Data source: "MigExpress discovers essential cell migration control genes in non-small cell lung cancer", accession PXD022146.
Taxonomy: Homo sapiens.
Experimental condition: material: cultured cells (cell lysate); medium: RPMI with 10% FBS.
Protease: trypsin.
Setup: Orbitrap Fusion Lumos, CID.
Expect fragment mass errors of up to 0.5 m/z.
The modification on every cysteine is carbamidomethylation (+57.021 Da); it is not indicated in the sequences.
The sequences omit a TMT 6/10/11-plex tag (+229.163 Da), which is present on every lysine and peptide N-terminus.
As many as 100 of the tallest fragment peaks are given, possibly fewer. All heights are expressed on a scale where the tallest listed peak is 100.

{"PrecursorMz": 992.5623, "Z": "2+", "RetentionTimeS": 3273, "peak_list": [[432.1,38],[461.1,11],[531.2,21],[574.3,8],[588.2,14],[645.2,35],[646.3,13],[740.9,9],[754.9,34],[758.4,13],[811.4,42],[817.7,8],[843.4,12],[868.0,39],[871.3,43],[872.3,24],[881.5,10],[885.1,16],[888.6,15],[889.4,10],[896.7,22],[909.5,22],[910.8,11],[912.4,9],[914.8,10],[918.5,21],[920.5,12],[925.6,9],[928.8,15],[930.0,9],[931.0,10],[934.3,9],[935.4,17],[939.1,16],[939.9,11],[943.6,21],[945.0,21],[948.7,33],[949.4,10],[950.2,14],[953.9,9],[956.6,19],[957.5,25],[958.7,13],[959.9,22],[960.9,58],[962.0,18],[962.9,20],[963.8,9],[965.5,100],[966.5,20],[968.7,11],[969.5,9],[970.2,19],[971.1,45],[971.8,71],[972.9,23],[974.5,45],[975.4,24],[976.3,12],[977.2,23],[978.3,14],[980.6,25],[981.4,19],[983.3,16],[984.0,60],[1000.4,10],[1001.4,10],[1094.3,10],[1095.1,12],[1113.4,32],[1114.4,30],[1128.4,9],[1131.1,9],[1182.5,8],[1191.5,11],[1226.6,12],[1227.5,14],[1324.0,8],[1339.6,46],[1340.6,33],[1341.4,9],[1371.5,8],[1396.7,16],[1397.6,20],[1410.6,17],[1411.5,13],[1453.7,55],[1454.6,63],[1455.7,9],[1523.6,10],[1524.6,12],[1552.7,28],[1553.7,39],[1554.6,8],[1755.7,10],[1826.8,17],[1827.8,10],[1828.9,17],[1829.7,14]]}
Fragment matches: 432.1 b1, 461.1 y5, 531.2 b2, 574.3 y6, 588.2 b3, 645.2 y7 or b4, 758.4 y8, 843.4 a6, 871.3 b6 or y9, 1000.4 y10, 1113.4 b8 or y11, 1226.6 b9, 1339.6 y13, 1340.6 y13 M+1, 1396.7 y14, 1410.6 b11, 1411.5 b11 M+1, 1453.7 y15, 1523.6 b12, 1524.6 b12 M+1, 1552.7 y16
Hits: {"W(ox)VGGPEIELIAIATGGR": "90%"}
Mods: oxidation on W1
Precursor mass error: +5.5 ppm
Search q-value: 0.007
Protein: T-complex protein 1 subunit epsilon (CCT5, P48643)
Neutral mass: 1983.110 Da
Residues whose order the peaks leave open: P5-I7, E8-L9, I10-A11, A13-R17